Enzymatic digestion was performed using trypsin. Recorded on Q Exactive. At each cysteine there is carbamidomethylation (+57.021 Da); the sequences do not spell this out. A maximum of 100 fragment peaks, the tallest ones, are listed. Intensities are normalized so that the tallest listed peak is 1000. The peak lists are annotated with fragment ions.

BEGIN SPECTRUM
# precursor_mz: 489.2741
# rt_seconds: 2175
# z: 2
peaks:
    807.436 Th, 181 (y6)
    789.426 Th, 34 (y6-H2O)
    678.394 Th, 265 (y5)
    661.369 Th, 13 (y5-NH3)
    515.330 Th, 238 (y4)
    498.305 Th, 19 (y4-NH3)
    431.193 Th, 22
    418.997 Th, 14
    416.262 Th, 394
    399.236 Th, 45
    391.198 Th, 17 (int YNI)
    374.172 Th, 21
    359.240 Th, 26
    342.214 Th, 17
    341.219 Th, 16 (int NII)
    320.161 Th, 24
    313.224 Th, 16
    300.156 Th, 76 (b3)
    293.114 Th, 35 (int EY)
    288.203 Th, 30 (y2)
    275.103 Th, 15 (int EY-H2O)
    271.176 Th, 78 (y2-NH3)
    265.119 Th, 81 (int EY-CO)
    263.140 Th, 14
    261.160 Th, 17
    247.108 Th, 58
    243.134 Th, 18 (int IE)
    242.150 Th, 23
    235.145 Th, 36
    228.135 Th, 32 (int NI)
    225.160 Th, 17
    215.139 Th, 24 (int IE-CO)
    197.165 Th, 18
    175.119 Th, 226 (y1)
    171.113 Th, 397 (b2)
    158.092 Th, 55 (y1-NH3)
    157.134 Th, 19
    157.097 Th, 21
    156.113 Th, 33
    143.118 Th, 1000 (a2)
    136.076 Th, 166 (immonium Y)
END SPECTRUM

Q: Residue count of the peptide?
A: It contains 8 residues.

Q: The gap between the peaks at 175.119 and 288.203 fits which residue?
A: It works out to 113.084, which fits leucine or isoleucine (L/I) (residue mass 113.084).

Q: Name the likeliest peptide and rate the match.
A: GIEYNIIR
ID confidence: 99%

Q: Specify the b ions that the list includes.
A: b2 and b3.

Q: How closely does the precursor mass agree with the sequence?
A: The computed m/z is 489.2744; the error is therefore -0.5 ppm.

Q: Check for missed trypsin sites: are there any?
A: No.

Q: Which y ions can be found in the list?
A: y1, y2, y4, y5 and y6.